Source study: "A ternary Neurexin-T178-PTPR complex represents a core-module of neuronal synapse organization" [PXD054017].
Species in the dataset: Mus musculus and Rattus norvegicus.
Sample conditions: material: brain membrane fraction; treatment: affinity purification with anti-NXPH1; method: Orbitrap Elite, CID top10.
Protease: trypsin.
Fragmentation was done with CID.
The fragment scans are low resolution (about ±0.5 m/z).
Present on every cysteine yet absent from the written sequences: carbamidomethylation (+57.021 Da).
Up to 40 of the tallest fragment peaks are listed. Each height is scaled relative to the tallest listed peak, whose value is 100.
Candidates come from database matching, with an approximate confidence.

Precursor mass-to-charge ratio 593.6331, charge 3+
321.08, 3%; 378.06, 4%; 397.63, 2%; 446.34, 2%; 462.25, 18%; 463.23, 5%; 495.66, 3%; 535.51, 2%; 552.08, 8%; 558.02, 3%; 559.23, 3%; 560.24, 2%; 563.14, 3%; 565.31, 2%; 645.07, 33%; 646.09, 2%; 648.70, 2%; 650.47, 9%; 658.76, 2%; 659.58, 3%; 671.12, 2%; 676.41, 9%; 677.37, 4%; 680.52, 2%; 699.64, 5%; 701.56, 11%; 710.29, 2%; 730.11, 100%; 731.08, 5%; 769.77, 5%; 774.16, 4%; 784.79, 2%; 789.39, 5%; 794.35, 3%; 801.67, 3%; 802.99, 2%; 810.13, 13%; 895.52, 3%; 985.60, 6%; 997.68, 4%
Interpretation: CCGLFRPVIVDWTR, high, 99%
Calculated monoisotopic mass: 1777.8756 Da
Error: +1.0 ppm
Matched intensity: 74%
Backbone bonds with an ion: 10 of 13
Neutral mass: 1777.877 Da
Peak annotations: 321.08 = b2, 378.06 = b3, 446.34 = b7++, 462.25 = y3, 559.23 = y4-H2O, 645.07 = y10++, 650.47 = b11-H2O++, 676.41 = y5, 677.37 = y5 13C, 701.56 = y11++, 730.11 = y12++, 789.39 = y6, 794.35 = b6, 802.99 = b13++, 810.13 = y13++, 985.60 = y8